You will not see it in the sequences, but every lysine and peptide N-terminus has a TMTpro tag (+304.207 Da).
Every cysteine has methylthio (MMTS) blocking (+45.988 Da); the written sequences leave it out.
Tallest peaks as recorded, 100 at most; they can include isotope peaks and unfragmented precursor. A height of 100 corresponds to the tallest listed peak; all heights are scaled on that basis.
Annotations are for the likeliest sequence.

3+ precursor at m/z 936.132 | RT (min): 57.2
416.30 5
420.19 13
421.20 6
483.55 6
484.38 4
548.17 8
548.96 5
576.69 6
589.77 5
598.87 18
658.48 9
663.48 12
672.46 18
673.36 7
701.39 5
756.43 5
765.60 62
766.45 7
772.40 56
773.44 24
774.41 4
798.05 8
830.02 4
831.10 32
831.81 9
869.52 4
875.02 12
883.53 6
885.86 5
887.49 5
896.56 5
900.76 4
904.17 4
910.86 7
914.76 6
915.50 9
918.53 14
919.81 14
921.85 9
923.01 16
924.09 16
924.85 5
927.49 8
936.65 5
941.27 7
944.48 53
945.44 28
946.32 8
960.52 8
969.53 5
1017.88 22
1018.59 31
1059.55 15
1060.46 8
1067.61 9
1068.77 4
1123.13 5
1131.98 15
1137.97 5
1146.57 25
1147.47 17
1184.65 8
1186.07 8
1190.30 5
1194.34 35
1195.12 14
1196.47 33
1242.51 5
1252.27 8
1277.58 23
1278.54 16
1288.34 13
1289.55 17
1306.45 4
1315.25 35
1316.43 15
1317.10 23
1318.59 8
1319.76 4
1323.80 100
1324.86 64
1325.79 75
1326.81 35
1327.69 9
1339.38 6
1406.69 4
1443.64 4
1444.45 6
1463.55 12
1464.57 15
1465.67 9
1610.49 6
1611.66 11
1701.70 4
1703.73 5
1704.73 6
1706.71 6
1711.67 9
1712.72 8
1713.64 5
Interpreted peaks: y3 +QLR (416.30) | y6 +VQE (772.40) | y7 +D (887.49) | y8 +G (944.48) | y9 +D (1059.55) | y10 +S (1146.57) | y11 +M (1277.58) | y12 +E (1406.69) | y13 +G (1463.55) | y15 +TF (1711.67) | y18++ +NKE (1194.34) | b1 +D (420.19) | b5++ (598.87) | b6++ +F (672.46) | b8++ +GE (765.60) | b9++ +M (831.10) | b12++ +SDG (960.52) | b13++ +D (1017.88) | b15++ +VQ (1131.98) | b16++ +E (1196.47) | b18++ +QL (1317.10) | y7-H2O (869.52) | y8-NH3 (927.49) | b6-H2O (1325.79) | b11-H2O++ (923.01) | b14++ or a4 (1067.61) | y6 isotope (773.44) | y8 isotope (945.44) | y9 isotope (1060.46) | y10 isotope (1147.47) | y11 isotope (1278.54) | b6-H2O isotope (1326.81) | y15 isotope (1712.72)
Likeliest peptide: DNKETFGEMSDGDVQEQLR
Estimated confidence: almost certain
PTMs: only the fixed ones
Calculated mass: 2805.3736 Da
Intensity explained: 51%
Protein: Matrix-remodeling-associated protein 7 (MXRA7, P84157)
Protein positions: 182-200
Organism: Homo sapiens
Neutral mass: 2805.374 Da
Residues whose order the peaks leave open: N2-E4, V14-Q15, Q17-L18

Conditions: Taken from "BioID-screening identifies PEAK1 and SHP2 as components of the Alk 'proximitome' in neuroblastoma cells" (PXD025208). The sample was prepared from Homo sapiens. The sample: strain: neuroblastoma cell line expressing inducible ALK-BirA*; material: cells; extract: streptavidin pull-down of biotinylated proteins. The peptides come from proteins digested with trypsin. MS2 spectra: CID, acquired on Orbitrap Fusion Lumos. Fragment masses are of low resolution, good to about 0.5 m/z.